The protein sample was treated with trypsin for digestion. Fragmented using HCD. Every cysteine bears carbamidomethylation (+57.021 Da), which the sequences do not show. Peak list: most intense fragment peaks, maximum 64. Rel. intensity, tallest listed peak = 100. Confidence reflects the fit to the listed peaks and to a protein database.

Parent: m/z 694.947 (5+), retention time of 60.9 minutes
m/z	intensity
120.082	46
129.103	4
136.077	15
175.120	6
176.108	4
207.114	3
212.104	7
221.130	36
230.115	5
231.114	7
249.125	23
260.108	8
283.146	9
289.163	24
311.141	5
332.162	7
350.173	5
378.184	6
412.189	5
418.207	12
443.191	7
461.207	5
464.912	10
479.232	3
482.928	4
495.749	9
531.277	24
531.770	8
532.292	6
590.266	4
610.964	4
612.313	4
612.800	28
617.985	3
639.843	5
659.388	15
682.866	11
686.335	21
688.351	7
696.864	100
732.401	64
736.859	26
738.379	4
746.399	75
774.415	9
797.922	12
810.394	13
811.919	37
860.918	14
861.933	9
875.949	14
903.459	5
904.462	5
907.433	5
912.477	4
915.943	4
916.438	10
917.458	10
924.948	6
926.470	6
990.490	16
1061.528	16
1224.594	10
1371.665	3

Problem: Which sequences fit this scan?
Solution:
1. [Gln->pyro-Glu]-QLHREFLRAGSNVMQTFTFYASEDKLENR, 0.99

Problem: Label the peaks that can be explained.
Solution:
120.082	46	Imm-F
129.103	4	?
136.077	15	Imm-Y
175.120	6	y1
176.108	4	?
207.114	3	b2-H2O
212.104	7	int. QT-H2O
221.130	36	int. TF-CO
230.115	5	int. QT
231.114	7	int. TF-H2O
249.125	23	int. TF
260.108	8	int. MQ
283.146	9	int. FY-CO
289.163	24	y2
311.141	5	int. FY
332.162	7	int. TFT-H2O
350.173	5	int. TFT
378.184	6	?
412.189	5	int. TFY
418.207	12	y3
443.191	7	?
461.207	5	?
464.912	10	b12^3
479.232	3	?
482.928	4	?
495.749	9	y8^2
531.277	24	?
531.770	8	?
532.292	6	b8^2
590.266	4	?
610.964	4	?
612.313	4	?
612.800	28	y10^2
617.985	3	b16^3
639.843	5	b11^2
659.388	15	y5
682.866	11	?
686.335	21	y11^2
688.351	7	b12-NH3^2
696.864	100	b12^2
732.401	64	?
736.859	26	y12^2
738.379	4	?
746.399	75	b13^2
774.415	9	y6
797.922	12	?
810.394	13	y13^2
811.919	37	b14^2
860.918	14	y14^2
861.933	9	?
875.949	14	b15^2
903.459	5	y7
904.462	5	y7 iso1
907.433	5	?
912.477	4	?
915.943	4	y15-H2O^2
916.438	10	y15-NH3^2
917.458	10	?
924.948	6	y15^2
926.470	6	b16^2
990.490	16	y8
1061.528	16	y9
1224.594	10	y10
1371.665	3	y11